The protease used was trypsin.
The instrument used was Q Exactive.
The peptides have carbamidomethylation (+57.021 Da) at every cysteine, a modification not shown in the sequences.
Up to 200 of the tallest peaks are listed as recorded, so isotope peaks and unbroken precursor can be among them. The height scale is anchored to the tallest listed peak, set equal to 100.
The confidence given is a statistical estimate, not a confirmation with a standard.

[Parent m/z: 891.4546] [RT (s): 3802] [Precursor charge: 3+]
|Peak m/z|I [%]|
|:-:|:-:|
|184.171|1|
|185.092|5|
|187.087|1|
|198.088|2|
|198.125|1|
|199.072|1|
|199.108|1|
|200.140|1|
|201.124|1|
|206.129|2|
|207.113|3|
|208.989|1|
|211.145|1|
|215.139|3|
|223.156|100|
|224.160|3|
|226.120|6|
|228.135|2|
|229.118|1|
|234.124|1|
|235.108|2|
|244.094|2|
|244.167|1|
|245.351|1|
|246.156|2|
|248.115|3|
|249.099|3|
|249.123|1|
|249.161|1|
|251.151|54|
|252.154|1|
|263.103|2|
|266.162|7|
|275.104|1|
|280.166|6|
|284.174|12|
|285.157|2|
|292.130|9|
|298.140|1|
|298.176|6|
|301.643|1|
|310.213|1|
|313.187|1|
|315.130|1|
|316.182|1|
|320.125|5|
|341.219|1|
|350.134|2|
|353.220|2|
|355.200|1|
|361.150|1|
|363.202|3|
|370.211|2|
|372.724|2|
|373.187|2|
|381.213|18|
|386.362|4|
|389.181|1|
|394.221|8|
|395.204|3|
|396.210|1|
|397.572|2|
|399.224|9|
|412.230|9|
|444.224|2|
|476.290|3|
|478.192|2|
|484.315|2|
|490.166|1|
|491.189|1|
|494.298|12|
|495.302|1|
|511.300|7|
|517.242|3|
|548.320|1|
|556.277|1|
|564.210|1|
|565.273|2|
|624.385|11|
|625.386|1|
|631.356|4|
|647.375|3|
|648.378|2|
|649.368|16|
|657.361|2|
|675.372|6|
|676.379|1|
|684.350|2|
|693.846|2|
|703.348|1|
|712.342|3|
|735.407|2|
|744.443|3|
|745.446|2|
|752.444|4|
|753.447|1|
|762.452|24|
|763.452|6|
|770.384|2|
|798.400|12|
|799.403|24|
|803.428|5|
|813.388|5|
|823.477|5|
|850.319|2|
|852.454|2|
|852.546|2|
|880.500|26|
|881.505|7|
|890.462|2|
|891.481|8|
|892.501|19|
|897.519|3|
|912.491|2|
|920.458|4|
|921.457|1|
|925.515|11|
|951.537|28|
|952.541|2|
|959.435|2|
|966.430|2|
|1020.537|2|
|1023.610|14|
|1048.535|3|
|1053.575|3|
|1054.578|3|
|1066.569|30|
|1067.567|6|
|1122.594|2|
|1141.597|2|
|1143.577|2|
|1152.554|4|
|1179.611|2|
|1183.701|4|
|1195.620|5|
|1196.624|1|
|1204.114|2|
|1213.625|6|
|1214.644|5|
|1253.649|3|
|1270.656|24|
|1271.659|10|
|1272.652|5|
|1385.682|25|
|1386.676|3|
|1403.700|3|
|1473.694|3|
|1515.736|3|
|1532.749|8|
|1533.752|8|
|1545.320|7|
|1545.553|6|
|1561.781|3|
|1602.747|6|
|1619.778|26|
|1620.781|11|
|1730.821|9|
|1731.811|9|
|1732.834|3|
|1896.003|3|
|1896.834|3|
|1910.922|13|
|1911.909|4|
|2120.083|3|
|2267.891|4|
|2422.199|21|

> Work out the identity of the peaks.
y2 = 284.174, y3 = 412.230, y4 = 511.300, y5 = 624.385, y6 = 752.444, y7 = 823.477, y8 = 880.500, y9 = 951.537, y10 = 1066.569, y11 = 1213.625, y12 = 1270.656, y13 = 1385.682, y14 = 1532.749, y15 = 1619.778, y17 = 1910.922, y22 = 2422.199, b2 = 251.151, b5 = 548.320, b6 = 649.368, b7 = 762.452, b8 = 925.515, b9 = 1053.575, y2-18 = 266.162, y3-18 = 394.221, y3-17 = 395.204, y6-17 = 735.407, y11-18 = 1195.620, y14-17 = 1515.736, y15-17 = 1602.747, y16-17 = 1730.821, b6-18 = 631.356, b6-18^2+ = 316.182, b7-18 = 744.443, b7-18^2+ = 372.724, b10-18 = 1122.594, a2 = 223.156, a8 = 897.519, internal PS = 185.092, internal VQ-28 = 200.140, internal SL = 201.124, internal SF-28 = 207.113, internal IP = 211.145, internal LT = 215.139, internal VQ = 228.135, internal SF = 235.108, internal DAG = 244.094, internal FD = 263.103, internal IPS-18 = 280.166, internal YQ = 292.130, internal IPS = 298.176, internal AQL = 313.187, internal DAGA = 315.130, internal FDG = 320.125, internal QLV = 341.219, internal SFD = 350.134, internal GAQL = 370.211, internal PSLT = 399.224, internal QSFD = 478.192, internal PSLTLY = 675.372, a2 isotope = 224.160, b2 isotope = 252.154, y3-17 isotope = 396.210, y5 isotope = 625.386, internal PSLTLY isotope = 676.379, b7-18 isotope = 745.446, y6 isotope = 753.447, b7 isotope = 763.452, y8 isotope = 881.505, y9 isotope = 952.541, b9 isotope = 1054.578, y10 isotope = 1067.567, y11-18 isotope = 1196.624, y12 isotope = 1271.659, y12 2nd isotope = 1272.652, y13 isotope = 1386.676, y14 isotope = 1533.752, y15 isotope = 1620.781, y16-17 isotope = 1731.811, y17 isotope = 1911.909

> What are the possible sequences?
HIPSLTLYQSFDGFDAGAQLVQHK 99%

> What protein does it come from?
Response regulator receiver domain protein (TPHV1_10294, A0A0B7GVD0, Treponema phagedenis), residues 102 to 125 (shared; other genes: 1).

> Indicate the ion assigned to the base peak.
The ion observed at m/z 223.156 is a2. It represents the first 2 residues (HI), charge 1+, minus CO.